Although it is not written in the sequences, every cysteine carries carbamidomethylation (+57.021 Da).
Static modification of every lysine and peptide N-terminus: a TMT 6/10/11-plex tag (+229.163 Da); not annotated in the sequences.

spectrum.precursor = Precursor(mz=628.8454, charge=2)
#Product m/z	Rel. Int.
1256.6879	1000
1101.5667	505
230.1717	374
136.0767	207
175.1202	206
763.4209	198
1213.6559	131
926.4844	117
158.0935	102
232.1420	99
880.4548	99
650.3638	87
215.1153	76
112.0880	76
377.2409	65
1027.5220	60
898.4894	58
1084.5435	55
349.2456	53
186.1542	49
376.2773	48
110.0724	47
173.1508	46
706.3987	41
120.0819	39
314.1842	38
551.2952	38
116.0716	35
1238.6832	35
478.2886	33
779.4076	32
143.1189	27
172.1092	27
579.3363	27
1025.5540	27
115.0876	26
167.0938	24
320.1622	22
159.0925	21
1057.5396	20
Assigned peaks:
175.12: y1 +R
232.14: y2 +G
551.30: y5 +GYV
650.36: y6 +V
779.41: y7 +E
880.45: y8 +T
377.24: b1 +F
478.29: b2 +T
706.40: b4 +EV
763.42: b5 +G
926.48: b6 +Y
1025.55: b7 +V
158.09: y1-NH3
215.12: y2-NH3
314.18: y3-NH3
349.25: a1
579.34: a3
898.49: a6
1256.69: precursor
320.16: internal-VGY
112.09: imm R-NH3
120.08: imm F
136.08: imm Y
230.17: tag ion
Potential peptides: {"FTEVGYVGR": "confident"}
Modifications: only the fixed ones; Chemical formula: C55[13C]4H90N13[15N]O16; Precursor error: -0.1 ppm; Cleavages seen: 8 of 8; Species: Cupriavidus necator; Precursor neutral mass: 1255.676 Da; Order not shown by the fragments: none

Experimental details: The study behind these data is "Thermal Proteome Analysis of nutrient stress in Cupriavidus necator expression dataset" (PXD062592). Organism of origin: Cupriavidus necator H16. Sample details: strain: H16; material: cells. Enzymatic digestion was performed using trypsin. Instrument used: Q Exactive. Peaks come from MaxQuant's processed lists, in which most multiply charged fragments are given as 1+.